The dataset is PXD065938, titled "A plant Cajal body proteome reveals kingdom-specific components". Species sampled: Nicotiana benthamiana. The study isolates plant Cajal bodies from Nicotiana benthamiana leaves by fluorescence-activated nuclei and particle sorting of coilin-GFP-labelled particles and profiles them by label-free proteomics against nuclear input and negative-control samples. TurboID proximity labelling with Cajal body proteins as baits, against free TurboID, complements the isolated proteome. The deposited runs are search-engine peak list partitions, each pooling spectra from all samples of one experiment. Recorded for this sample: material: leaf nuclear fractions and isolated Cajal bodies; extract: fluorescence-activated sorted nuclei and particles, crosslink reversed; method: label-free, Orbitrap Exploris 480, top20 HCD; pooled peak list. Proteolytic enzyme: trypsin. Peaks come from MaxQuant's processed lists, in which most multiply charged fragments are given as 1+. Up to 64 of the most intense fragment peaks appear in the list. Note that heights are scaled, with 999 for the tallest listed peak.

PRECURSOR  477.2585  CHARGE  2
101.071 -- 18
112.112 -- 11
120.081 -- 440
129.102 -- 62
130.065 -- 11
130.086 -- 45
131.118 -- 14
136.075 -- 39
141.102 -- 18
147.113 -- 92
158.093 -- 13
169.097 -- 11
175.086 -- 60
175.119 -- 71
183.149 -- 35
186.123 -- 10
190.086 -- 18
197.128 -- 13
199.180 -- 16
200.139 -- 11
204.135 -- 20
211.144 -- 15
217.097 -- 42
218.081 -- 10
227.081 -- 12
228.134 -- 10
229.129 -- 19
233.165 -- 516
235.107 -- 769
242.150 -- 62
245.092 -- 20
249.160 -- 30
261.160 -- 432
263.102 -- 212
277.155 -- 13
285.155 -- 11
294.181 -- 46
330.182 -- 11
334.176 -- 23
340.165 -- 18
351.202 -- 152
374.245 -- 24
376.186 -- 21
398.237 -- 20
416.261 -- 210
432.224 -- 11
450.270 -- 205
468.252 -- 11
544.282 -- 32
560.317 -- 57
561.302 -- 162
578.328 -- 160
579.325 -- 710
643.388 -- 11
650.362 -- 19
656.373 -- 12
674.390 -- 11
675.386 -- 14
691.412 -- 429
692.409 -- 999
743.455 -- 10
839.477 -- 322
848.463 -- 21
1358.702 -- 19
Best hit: DFLQVGFK
Confidence in the match: high
Formula: C46H68N10O12
Calculated monoisotopic mass: 952.5018 Da
Error: +0.7 ppm
Share of listed intensity explained: 57%
Cleavages seen: 6 of 7
Neutral mass: 952.502 Da
Stretches of unproven order: D1-F2
Fragment matches: y1 (147.113); y2 (294.181); y3 (351.202); y4 (450.270); y5 (578.328); y6 (691.412); b2 (263.102); b3 (376.186); y1-H2O (129.102); y1-NH3 (130.086); y2-NH3 (277.155); y3-NH3 (334.176); y5-NH3 (561.302); y6-NH3 (674.390); b2-H2O (245.092); a2 (235.107); p-H2O²⁺ (468.252); internal QV-CO (200.139); internal QV (228.134); internal FL-CO (233.165); internal LQ (242.150); internal FL (261.160); internal QVG (285.155); internal LQVG (398.237); internal QVGF (432.224); imm. Q (101.071); imm. F (120.081)